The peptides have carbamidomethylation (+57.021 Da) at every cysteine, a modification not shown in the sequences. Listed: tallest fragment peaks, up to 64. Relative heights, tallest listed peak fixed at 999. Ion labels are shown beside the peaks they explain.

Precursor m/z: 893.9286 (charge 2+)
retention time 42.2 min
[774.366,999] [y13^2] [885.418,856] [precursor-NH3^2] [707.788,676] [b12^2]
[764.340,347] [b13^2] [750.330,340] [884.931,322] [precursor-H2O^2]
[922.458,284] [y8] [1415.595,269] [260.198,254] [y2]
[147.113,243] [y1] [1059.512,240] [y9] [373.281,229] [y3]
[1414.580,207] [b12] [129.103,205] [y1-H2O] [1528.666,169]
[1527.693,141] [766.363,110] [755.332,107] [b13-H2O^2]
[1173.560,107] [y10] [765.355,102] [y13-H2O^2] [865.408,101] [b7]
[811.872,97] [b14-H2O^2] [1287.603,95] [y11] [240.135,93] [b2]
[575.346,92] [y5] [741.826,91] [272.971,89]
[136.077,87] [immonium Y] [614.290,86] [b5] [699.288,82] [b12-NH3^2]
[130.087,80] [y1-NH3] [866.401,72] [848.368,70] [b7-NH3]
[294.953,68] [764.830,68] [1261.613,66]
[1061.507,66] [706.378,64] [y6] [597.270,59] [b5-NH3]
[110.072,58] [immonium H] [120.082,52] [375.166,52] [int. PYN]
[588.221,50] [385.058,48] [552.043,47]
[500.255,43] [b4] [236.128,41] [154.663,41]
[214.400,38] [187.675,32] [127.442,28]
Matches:
  (-17.03)-QKPYNNHSEMSDLLK (confidence 0.99)
PTMs: cyclisation to pyroglutamate on the N-terminus; Precursor error: +4.0 ppm; Bonds covered: 10 of 14; Source protein: m7GpppN-mRNA hydrolase (DCP2, Q8IU60); Position in protein: 298-312; Protein's organism: Homo sapiens; Measured neutral mass: 1785.843 Da

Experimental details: The sample derives from Homo sapiens. MS2 fragmentation method: HCD.